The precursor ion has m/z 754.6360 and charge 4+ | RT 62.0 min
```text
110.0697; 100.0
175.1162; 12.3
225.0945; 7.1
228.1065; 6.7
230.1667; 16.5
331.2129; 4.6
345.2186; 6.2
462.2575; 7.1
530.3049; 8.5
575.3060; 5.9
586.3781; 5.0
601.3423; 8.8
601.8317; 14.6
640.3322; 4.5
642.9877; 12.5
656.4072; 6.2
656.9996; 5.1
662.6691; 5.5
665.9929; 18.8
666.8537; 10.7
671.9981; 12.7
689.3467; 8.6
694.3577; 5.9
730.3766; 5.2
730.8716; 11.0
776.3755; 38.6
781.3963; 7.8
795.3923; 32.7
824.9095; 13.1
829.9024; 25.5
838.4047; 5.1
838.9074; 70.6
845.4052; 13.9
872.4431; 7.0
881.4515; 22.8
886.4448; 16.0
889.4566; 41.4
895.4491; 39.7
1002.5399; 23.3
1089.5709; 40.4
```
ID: [TMT6plex]-TQAAEDK[TMT6plex]EEESLHSIISNTEAVR (0.99)
Molecular formula: C121[13C]8H213N33[15N]2O47
Theoretical neutral mass: 3014.5562 Da
Matched intensity: 81%
Protein: Heat shock protein 75 kDa, mitochondrial (Trap1, Q9CQN1)
Location: 62-84
Protein's organism: Mus musculus
Observed mass: 3014.515 Da
Specificity: one end was not made by the enzyme
Stretches of unproven order: Q2-A3, T19-E20, A21-V22
Peaks accounted for: y1 (175.1162) | y3 (345.2186) | y5 (575.3060) | y6 (689.3467) | y7 (776.3755) | y8 (889.4566) | y9 (1002.5399) | y10 (1089.5709) | b1 (331.2129) | b3 (530.3049) | b4 (601.3423) | b5 (730.3766) | b6 (845.4052) | b7++ (601.8317) | b9++ (730.8716) | b10++ (795.3923) | b11++ (838.9074) | b12++ (895.4491) | b13+++ (642.9877) | b14+++ (671.9981) | b11-H2O++ (829.9024) | b12-H2O++ (886.4448) | internal HS (225.0945) | H immonium (110.0697) | whole tag (230.1667)

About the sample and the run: The sample was prepared from Mus musculus. Conditions of this sample: run type: fraction series; material: striatum; mixed conditions: vehicle + L-dopa and sitagliptin + L-dopa; fraction: fraction 05. The proteins had been digested by trypsin. Tandem mass spectra were obtained on Orbitrap Exploris 240 by means of HCD fragmentation.